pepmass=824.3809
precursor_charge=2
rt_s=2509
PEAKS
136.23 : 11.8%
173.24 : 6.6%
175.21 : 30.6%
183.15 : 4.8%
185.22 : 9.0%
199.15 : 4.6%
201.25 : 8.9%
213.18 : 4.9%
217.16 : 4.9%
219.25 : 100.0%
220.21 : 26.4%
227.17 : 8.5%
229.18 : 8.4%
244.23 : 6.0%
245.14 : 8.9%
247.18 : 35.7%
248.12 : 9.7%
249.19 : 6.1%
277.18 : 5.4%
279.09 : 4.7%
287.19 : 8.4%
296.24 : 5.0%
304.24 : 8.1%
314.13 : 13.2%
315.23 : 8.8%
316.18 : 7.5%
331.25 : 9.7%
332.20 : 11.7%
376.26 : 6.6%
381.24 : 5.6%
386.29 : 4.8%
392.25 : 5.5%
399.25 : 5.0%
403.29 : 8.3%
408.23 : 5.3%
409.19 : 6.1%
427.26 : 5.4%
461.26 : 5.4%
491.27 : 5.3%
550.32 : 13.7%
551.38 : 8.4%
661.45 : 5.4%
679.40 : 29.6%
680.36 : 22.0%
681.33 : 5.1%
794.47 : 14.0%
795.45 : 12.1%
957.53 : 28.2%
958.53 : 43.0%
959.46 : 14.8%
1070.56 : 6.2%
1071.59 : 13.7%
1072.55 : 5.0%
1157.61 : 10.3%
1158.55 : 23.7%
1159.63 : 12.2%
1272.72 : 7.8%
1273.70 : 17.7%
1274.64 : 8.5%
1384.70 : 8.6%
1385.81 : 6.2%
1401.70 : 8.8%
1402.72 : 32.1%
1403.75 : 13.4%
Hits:
1. FVEDSIYDEFVER - 99%
Monoisotopic mass: 1646.7464 Da; Precursor error: +0.5 ppm; Bonds covered: 10 of 12; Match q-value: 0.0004; Source protein: Aldehyde dehydrogenase, mitochondrial (550687, A0A7M7R7A7); Location: 319-331; Taxon: Apis mellifera; Precursor neutral mass: 1646.747 Da; Specificity: one end was not made by the enzyme; Residues whose order the peaks leave open: F1-V2, S5-I6
Labelled peaks: 136.23 (Y immonium); 175.21 (y1+); 219.25 (a2+); 229.18 (b2-H2O+); 247.18 (b2+); 287.19 (y2-NH3+); 304.24 (y2+); 376.26 (b3+); 386.29 (y3-NH3+); 403.29 (y3+); 491.27 (b4+); 550.32 (y4+); 661.45 (y5-H2O+); 679.40 (y5+); 794.47 (y6+); 957.53 (y7+); 1157.61 (y9+); 1272.72 (y10+); 1384.70 (y11-NH3+); 1385.81 (y11-NH3+ 13C); 1401.70 (y11+)

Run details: Sample: Apis mellifera. Recorded for this sample: material: hemocytes; extract: cell-surface tryptic shaving peptides. Digestion enzyme: trypsin. Recorded with HCD fragmentation (instrument: Orbitrap Exploris 240). Fragment masses are of low resolution, good to about 0.5 m/z.